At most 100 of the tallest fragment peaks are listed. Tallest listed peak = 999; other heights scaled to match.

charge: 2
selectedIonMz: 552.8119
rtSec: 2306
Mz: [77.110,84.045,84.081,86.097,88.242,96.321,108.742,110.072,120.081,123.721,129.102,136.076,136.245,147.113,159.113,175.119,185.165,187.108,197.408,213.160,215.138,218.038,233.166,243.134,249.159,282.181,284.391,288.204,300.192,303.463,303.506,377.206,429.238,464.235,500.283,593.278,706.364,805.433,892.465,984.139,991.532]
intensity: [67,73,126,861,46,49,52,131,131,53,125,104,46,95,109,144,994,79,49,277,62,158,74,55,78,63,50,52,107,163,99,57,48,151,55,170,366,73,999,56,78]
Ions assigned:
- y1 +K, 147.113
- y3 +TE, 377.206
- y4 +S, 464.235
- y5 +E, 593.278
- y6 +L, 706.364
- y7 +V, 805.433
- y8 +S, 892.465
- y9 +V, 991.532
- b2 +LV, 213.160
- b3 +S, 300.192
- y1-H2O, 129.102
- b3-H2O, 282.181
- a2, 185.165
- int(VS-CO), 159.113
- int(VS), 187.108
- int(LE-CO), 215.138
- int(LE), 243.134
- int(SVLE), 429.238
- Imm-E-H2O, 84.045
- Imm-K-NH3, 84.081
- Imm-L/I, 86.097
Assignment: LVSVLESTEK
Assignment confidence: almost certain
Modifications: none
Matched intensity: 75%
Source protein: E3 ubiquitin-protein ligase Ufd4 (Ufd4, Q9VL06)
Neutral mass: 1103.609 Da
Order not fixed by the main ion series: T8-E9

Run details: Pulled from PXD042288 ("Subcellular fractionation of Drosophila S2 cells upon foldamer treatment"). Species: Drosophila melanogaster. Sample conditions: material: cultured cells; medium: Schneider's Drosophila medium; time: 48 h. Protease used: trypsin. Measured on Q Exactive HF (HCD).